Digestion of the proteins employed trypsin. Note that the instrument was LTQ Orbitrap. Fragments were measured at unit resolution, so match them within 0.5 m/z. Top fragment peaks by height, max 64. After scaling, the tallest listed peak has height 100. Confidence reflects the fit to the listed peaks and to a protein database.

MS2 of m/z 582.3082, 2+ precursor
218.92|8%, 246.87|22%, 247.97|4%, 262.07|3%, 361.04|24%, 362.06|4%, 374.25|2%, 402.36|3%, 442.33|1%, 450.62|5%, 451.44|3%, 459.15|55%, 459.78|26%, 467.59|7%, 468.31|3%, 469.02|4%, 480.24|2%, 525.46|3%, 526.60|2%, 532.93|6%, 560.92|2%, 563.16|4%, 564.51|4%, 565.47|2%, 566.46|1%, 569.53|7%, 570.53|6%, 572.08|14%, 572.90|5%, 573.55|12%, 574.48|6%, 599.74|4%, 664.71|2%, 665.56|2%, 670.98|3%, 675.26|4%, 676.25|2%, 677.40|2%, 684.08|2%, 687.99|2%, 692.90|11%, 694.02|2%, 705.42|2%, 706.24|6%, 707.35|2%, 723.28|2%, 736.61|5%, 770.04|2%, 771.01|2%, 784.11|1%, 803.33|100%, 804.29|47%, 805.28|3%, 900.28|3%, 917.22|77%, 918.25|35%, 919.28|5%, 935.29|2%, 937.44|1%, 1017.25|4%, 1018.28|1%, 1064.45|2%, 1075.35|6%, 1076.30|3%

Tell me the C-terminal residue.
K (lysine).

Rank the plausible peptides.
VFNPPESFVK - 99%

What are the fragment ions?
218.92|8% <a(2)>, 246.87|22% <b(2)>, 247.97|4% <unknown>, 262.07|3% <unknown>, 361.04|24% <b(3)>, 362.06|4% <b(3) isotope>, 374.25|2% <unknown>, 402.36|3% <unknown>, 442.33|1% <unknown>, 450.62|5% <unknown>, 451.44|3% <unknown>, 459.15|55% <y(8) 2+>, 459.78|26% <unknown>, 467.59|7% <unknown>, 468.31|3% <unknown>, 469.02|4% <unknown>, 480.24|2% <unknown>, 525.46|3% <unknown>, 526.60|2% <unknown>, 532.93|6% <unknown>, 560.92|2% <unknown>, 563.16|4% <unknown>, 564.51|4% <unknown>, 565.47|2% <unknown>, 566.46|1% <unknown>, 569.53|7% <unknown>, 570.53|6% <unknown>, 572.08|14% <unknown>, 572.90|5% <unknown>, 573.55|12% <unknown>, 574.48|6% <unknown>, 599.74|4% <unknown>, 664.71|2% <unknown>, 665.56|2% <unknown>, 670.98|3% <unknown>, 675.26|4% <unknown>, 676.25|2% <unknown>, 677.40|2% <unknown>, 684.08|2% <unknown>, 687.99|2% <unknown>, 692.90|11% <unknown>, 694.02|2% <unknown>, 705.42|2% <unknown>, 706.24|6% <y(6)>, 707.35|2% <y(6) isotope>, 723.28|2% <unknown>, 736.61|5% <unknown>, 770.04|2% <unknown>, 771.01|2% <unknown>, 784.11|1% <unknown>, 803.33|100% <y(7)>, 804.29|47% <y(7) isotope>, 805.28|3% <unknown>, 900.28|3% <unknown>, 917.22|77% <y(8)>, 918.25|35% <unknown>, 919.28|5% <unknown>, 935.29|2% <unknown>, 937.44|1% <unknown>, 1017.25|4% <b(9)>, 1018.28|1% <b(9) isotope>, 1064.45|2% <unknown>, 1075.35|6% <unknown>, 1076.30|3% <unknown>

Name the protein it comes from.
Acetyl-coenzyme A synthetase (acsA, B2U6V1, Ralstonia pickettii), residues 13 to 22.